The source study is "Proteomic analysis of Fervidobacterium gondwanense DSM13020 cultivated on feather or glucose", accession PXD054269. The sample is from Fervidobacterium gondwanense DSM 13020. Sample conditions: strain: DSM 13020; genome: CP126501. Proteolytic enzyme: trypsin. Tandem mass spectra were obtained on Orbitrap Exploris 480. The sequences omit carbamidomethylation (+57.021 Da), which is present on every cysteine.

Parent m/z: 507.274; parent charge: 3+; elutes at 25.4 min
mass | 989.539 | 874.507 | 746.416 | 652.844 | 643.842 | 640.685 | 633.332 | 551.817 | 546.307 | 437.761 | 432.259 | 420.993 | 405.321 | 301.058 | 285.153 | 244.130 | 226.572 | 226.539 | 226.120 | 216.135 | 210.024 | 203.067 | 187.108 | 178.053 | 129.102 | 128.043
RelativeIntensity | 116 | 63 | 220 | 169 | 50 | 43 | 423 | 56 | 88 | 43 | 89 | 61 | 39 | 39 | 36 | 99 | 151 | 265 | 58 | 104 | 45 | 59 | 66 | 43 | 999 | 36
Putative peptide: SKSDIDKISNGLSR (0.99)
Elemental formula: C62H110N20O24; Calculated mass: 1518.8002 Da; Intensity explained: 47%; Backbone bonds with an ion: 8 of 13; Protein: Elongation factor G (SAMN02745226_00200, A0A1M7RV98); Location: 400-413; Species: Fervidobacterium gondwanense; Neutral mass: 1518.800 Da
Ion assignments: internal SD 203.067; b2 216.135; internal DK 244.130; b3-H2O 285.153; y4 432.259; y8^2 437.761; y5 546.307; y10^2 551.817; y6 633.332; y12-H2O^2 643.842; y12^2 652.844; y7 746.416; y8 874.507; y9 989.539